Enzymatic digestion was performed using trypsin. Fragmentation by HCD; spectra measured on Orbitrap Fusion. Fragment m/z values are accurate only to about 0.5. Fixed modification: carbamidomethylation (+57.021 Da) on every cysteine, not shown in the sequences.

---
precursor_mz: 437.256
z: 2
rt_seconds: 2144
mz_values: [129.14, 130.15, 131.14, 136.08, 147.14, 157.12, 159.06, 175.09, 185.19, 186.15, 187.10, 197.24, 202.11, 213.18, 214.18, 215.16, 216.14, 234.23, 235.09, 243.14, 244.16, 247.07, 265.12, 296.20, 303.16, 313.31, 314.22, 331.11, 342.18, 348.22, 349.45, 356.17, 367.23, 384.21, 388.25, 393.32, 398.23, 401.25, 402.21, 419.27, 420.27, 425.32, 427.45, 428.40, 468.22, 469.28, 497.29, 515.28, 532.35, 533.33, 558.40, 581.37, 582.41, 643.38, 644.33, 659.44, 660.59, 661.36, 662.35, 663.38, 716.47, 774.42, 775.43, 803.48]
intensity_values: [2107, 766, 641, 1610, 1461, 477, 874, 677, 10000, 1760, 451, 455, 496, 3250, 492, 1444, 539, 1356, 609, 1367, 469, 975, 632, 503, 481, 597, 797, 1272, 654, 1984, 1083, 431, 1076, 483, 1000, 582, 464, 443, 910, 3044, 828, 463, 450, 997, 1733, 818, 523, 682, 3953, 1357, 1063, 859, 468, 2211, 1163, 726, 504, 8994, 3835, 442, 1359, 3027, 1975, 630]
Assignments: 147.14 = y1 +K, 234.23 = y2 +S, 348.22 = y3 +N, 419.27 = y4 +A, 532.35 = y5 +L, 661.36 = y6 +E, 774.42 = y7 +L, 213.18 = b2 +VL, 342.18 = b3 +E, 129.14 = y1-18, 401.25 = y4-18, 402.21 = y4-17, 515.28 = y5-17, 643.38 = y6-18, 185.19 = a2, 314.22 = a3, 331.11 = y6^2 or y3-17, 428.40 = precursor-18^2, 420.27 = y4 isotope, 533.33 = y5 isotope, 662.35 = y6 isotope, 775.43 = y7 isotope
Shortlist:
- VLELANSK 99%
Mods: none
Explained intensity: 63%